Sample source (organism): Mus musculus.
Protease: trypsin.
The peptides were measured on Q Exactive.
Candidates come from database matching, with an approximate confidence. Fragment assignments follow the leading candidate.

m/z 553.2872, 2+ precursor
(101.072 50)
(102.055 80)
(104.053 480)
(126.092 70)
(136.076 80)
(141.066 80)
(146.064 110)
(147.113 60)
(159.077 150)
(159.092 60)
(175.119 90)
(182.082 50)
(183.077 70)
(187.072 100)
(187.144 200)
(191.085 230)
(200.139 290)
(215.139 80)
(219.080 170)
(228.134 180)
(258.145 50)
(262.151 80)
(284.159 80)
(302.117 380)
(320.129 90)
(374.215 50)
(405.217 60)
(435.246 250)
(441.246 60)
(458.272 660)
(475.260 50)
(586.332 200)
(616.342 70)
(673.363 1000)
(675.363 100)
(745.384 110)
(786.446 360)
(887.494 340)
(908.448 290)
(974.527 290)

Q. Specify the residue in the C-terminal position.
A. Arginine (R)

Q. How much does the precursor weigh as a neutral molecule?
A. Multiplying (m/z − 1.00728) by 2 gives a neutral mass of 1104.560 Da.

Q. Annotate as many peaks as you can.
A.
y1 +R	175.119
y2 +S	262.151
y4 +PV	458.272
y5 +Q	586.332
y6 +S	673.363
y7 +L	786.446
y8 +T	887.494
y9 +S	974.527
b2 +MS	219.080
b3 +T	320.129
y4-NH3	441.246
y8-H2O++	435.246
b3-H2O	302.117
a2	191.085
internal-TL-CO	187.144
internal-TL	215.139
internal-PVS	284.159
imm(Q)	101.072
imm(M)	104.053

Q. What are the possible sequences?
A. MSTLSQPVSR
Confidence in the match: 99%
Lower-ranked matches: none

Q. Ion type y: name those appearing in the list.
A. y1, y2, y4, y5, y6, y7, y8 and y9.

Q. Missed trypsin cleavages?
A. The peptide contains none.

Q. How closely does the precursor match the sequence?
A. Theoretical m/z = 553.2871, thus error = +0.1 ppm.